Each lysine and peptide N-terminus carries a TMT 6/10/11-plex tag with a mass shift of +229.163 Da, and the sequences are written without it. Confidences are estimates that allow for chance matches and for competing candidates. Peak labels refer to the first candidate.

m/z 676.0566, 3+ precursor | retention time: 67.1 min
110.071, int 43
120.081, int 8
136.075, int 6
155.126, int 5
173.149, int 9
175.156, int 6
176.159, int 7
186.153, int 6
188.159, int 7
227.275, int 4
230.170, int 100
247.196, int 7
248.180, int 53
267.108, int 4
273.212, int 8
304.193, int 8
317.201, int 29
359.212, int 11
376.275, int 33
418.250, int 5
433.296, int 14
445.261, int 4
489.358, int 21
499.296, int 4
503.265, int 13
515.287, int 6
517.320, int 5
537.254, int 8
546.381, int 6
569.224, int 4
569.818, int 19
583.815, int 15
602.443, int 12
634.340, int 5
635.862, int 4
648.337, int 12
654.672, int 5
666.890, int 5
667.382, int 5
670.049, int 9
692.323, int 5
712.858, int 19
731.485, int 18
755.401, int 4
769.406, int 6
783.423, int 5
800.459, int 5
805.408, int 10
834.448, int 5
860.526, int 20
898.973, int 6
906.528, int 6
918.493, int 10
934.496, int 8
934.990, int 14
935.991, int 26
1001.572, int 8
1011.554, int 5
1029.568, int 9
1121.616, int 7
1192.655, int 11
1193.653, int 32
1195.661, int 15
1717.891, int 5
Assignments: 110.071 -> imm. H | 230.170 -> tag ion | 376.275 -> y1 | 489.358 -> y2 | 499.296 -> y6++ | 515.287 -> b7++ | 569.818 -> y8-NH3++ | 583.815 -> b8++ | 602.443 -> y3 | 648.337 -> b9++ | 670.049 -> precursor-H2O+++ | 712.858 -> b10++ | 731.485 -> y4 | 769.406 -> b11++ | 800.459 -> b4 | 860.526 -> y5 | 1001.572 -> a7 | 1011.554 -> b7-H2O | 1029.568 -> b7
Interpretation: RVWEAGTHEELLK (confidence 99%)
Error: +3.3 ppm; Intensity explained: 46%; Backbone bonds with an ion: 7 of 12; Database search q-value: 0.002; Protein: Mitochondrial potassium channel ATP-binding subunit (ABCB8, Q9NUT2); Organism: Homo sapiens; Measured neutral mass: 2025.148 Da; Termini: one end was not made by the enzyme; Order not fixed by the main ion series: R1-E4, A5-T7

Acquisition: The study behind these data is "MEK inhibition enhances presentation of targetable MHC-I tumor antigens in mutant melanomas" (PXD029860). Sample organism: Homo sapiens. Sample conditions: strain: SK-MEL-28; material: melanoma cells. Proteolytic enzyme: trypsin. The fragmentation method was HCD, and the measurements were made on Orbitrap Exploris 480.